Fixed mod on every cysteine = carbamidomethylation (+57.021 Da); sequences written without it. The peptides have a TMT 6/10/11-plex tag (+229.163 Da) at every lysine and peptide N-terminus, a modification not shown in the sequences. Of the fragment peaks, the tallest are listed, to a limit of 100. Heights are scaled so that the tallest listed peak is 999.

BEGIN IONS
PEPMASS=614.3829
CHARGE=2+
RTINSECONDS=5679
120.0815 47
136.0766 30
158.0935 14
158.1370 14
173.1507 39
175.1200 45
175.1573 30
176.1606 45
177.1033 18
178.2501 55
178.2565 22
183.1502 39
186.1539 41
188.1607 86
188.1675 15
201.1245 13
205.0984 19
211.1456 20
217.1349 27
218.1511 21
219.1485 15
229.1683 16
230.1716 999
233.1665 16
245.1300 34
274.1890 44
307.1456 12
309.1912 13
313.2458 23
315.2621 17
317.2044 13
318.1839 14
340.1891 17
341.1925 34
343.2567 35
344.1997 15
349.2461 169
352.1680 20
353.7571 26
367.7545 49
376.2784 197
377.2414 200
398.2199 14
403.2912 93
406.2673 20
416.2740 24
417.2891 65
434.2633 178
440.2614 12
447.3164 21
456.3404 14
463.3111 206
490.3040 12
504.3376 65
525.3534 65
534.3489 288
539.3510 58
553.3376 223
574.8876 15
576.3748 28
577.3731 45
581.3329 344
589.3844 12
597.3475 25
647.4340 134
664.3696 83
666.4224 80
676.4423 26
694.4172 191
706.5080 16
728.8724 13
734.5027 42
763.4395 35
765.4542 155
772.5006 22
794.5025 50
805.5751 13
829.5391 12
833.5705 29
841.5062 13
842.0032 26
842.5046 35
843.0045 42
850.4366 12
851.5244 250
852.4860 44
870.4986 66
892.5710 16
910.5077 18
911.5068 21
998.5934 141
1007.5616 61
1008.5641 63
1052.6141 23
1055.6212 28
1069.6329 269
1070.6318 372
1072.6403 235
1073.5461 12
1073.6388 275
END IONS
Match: FGFIASK
Match probability: 99%
Next best: -
Elemental formula: C54[13C]8H96N10[15N]2O13
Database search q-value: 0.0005
Protein: Ribonuclease P protein component (rnpA, B8G0L6)
Order taken from the database: none
Fragment ions: {"376.28": "y1 +K", "463.31": "y2 +S", "534.35": "y3 +A", "647.43": "y4 +I", "794.50": "y5 +F", "851.52": "y6 +G", "377.24": "b1 +F", "434.26": "b2 +G", "581.33": "b3 +F", "694.42": "b4 +I", "765.45": "b5 +A", "852.49": "b6 +S", "349.25": "a1", "406.27": "a2", "553.34": "a3", "666.42": "a4", "318.18": "internal GFI", "120.08": "imm. F", "230.17": "cleaved tag"}

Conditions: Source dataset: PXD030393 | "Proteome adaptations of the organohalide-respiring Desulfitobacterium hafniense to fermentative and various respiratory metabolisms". The biological material was derived from Desulfitobacterium hafniense DCB-2. Experimental condition: strain: DCB-2; material: cells; extract: OFF-Gel peptide fraction; fraction: 12. Digestion enzyme: trypsin. Which instrument and fragmentation? Orbitrap Fusion Lumos and HCD.